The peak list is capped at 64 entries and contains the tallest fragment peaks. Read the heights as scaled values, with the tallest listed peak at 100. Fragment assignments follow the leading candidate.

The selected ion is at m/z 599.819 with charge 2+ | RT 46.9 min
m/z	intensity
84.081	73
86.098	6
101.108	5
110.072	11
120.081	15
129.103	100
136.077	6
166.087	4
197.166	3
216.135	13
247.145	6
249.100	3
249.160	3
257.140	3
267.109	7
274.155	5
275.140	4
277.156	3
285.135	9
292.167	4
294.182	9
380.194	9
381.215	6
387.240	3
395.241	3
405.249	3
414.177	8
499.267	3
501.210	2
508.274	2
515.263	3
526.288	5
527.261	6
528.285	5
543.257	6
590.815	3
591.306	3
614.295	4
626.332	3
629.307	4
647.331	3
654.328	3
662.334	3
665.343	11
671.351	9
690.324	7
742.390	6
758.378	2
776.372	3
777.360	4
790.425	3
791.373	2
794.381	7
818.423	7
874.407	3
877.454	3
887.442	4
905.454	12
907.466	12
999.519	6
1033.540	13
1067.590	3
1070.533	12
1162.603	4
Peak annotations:
166.087: y1 +F
294.182: y2 +K
381.215: y3 +S
528.285: y4 +F
665.343: y5 +H
794.381: y6 +E
907.466: y7 +I
1070.533: y8 +Y
292.167: b2 +KY
405.249: b3 +I
671.351: b5 +EH
818.423: b6 +F
905.454: b7 +S
1033.540: b8 +K
277.156: y2-NH3
647.331: y5-H2O
776.372: y6-H2O
777.360: y6-NH3
527.261: y8-NH3 2+
274.155: b2-H2O
275.140: b2-NH3
387.240: b3-H2O
654.328: b5-NH3
887.442: b7-H2O
508.274: b8-H2O 2+
101.108: a1
790.425: a6
877.454: a7
590.815: p-H2O 2+
591.306: p-NH3 2+
380.194: int. IEH
414.177: int. EHF
501.210: int. EHFS
543.257: int. YIEH
84.081: Imm-K-NH3
86.098: Imm-L/I
110.072: Imm-H
120.081: Imm-F
136.077: Imm-Y
Peptide candidates:
* KYIEHFSKF (confidence 99%)
Mods: none
Chemical formula: C59H83N13O14
Calculated mass: 1197.6182 Da
Share of listed intensity explained: 60%
Bond coverage: 8 of 8
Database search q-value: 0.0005
Protein match: [Pyruvate dehydrogenase (acetyl-transferring)] kinase isozyme 2, mitochondrial (PDK2, Q15119)
Position in protein: 18-26
Taxon: Homo sapiens
Measured neutral mass: 1197.623 Da

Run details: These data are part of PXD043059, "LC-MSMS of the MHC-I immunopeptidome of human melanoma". organism=Homo sapiens. The sample: extract: MHC class I immunoprecipitated peptides. Take into account that no protease digestion was applied to these peptides. Data were collected on orbitrap.